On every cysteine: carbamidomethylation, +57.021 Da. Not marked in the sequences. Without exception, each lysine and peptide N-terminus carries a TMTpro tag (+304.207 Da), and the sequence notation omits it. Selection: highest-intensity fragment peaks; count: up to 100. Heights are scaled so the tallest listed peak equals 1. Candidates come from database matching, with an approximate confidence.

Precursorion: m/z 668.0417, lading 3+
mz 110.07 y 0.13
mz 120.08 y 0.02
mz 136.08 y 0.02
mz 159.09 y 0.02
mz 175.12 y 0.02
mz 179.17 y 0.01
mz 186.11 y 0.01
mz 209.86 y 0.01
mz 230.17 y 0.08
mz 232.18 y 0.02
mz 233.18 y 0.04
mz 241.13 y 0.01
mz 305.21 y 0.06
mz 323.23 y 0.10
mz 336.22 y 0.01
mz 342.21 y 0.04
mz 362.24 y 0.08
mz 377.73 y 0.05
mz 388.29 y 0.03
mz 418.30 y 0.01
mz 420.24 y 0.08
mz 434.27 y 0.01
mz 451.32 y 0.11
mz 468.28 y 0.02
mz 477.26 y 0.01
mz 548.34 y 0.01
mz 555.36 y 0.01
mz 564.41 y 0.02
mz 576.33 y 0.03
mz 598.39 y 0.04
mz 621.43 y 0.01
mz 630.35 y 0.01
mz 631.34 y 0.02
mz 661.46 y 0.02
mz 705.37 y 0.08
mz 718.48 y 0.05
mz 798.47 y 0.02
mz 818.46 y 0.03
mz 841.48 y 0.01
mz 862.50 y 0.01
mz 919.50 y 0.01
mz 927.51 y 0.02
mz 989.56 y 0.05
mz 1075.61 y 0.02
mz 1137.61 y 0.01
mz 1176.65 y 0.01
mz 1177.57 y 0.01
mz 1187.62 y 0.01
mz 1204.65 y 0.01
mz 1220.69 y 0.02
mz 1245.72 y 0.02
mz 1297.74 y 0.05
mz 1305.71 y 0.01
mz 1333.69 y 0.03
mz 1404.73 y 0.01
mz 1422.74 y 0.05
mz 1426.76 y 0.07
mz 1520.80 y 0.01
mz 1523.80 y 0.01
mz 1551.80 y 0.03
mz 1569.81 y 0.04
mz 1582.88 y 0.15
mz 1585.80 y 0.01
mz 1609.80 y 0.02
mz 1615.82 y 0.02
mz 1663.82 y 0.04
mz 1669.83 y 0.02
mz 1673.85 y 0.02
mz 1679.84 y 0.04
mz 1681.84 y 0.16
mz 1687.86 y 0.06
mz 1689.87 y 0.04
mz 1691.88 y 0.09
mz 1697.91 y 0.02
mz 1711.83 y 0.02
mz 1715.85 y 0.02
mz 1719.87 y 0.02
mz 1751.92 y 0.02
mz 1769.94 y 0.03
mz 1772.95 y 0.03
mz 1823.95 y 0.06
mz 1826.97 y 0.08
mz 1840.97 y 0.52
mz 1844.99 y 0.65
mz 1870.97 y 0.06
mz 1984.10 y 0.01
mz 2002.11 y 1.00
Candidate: DGVELTREEAFK
Confidence: 99%
Alternative assignments: n/a
Chemical formula: C76[13C]14H146N18[15N]4O28
Calculated monoisotopic mass: 2001.1028 Da
Precursor error: +0.2 ppm
Matched intensity: 36%
Backbone bonds with an ion: 11 of 11
Taxon: Python bivittatus
Neutral mass: 2001.103 Da
Interpreted peaks: 120.08 is Imm-F | 305.21 is cleaved tag | 420.24 is b(1) | 451.32 is y(1) | 477.26 is b(2) | 548.34 is a(3) | 576.33 is b(3) | 598.39 is y(2) | 705.37 is b(4) | 798.47 is y(4) | 818.46 is b(5) | 919.50 is b(6) | 927.51 is y(5) | 1075.61 is b(7) | 1176.65 is a(8) | 1187.62 is b(8)-17 | 1204.65 is b(8) | 1297.74 is y(8) | 1333.69 is b(9) | 1404.73 is b(10) | 1523.80 is a(11) | 1551.80 is b(11) | 1582.88 is y(11) | 2002.11 is p

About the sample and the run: Species of origin: Python bivittatus. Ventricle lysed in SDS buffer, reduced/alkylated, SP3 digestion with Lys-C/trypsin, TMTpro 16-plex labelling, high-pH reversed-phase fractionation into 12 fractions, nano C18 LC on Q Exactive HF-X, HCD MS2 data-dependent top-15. Sample conditions: material: heart ventricle tissue; mixed: pooled feeding timepoints (TMT multiplex). The peptides come from proteins digested with trypsin. Acquisition was done on Q Exactive HF-X. Fragments with a clear isotope pattern were recalculated as singly charged ions.